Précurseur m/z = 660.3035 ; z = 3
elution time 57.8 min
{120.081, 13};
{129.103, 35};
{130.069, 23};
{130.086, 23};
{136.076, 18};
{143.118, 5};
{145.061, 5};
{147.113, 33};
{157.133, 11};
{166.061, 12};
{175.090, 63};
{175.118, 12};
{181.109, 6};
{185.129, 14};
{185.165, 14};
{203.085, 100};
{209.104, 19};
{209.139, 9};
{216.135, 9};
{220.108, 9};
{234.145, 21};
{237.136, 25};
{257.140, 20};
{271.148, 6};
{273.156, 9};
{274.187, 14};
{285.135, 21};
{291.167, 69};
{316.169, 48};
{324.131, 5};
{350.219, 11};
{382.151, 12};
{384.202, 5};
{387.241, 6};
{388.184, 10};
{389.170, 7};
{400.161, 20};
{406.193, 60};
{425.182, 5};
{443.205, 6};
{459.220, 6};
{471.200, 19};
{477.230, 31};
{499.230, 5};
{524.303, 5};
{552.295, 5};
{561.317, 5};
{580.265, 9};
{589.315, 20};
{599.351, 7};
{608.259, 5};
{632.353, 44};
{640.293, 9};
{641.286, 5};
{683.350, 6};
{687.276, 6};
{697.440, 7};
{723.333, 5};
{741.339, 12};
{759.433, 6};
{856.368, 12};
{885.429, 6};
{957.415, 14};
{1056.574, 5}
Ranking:
* MALVHFDAHTDTYAN[Deamidated]GSK - near certain, 99%
Mods: deamidation on N15; Theoretical neutral mass: 1977.8891 Da; Precursor error: -0.2 ppm; Bonds covered: 13 of 17; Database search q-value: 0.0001; Precursor neutral mass: 1977.889 Da
Annotated peaks:
120.081 Imm-F
129.103 y1-H2O
130.086 y1-NH3
136.076 Imm-Y
145.061 internal-GS
147.113 y1
157.133 internal-AL-CO
175.090 a2
181.109 internal-AH-CO
185.129 internal-AL
203.085 b2
209.104 internal-AH
209.139 internal-VH-CO
216.135 y2-H2O
234.145 y2
237.136 internal-VH
257.140 internal-HF-CO
273.156 y3-H2O
285.135 internal-HF
291.167 y3
316.169 b3
324.131 internal-DAH
350.219 internal-LVH
384.202 internal-VHF
388.184 y4-H2O
389.170 y4-NH3
400.161 internal-HFD
406.193 y4
459.220 y5-H2O
471.200 internal-HFDA
477.230 y5
499.230 internal-VHFD
524.303 a5
552.295 b5
640.293 y6
723.333 y7-H2O
741.339 y7
856.368 y8
885.429 b8
957.415 y9

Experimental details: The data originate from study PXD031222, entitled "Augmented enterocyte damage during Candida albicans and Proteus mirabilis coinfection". Species in the dataset: Candida albicans and Proteus mirabilis HI4320. Recorded for this sample: strain: HI4320; medium: KBM cell culture medium; treatment: none (unconditioned medium); time: 5 h. Protease used: trypsin. Mass spectrometer: Q Exactive HF.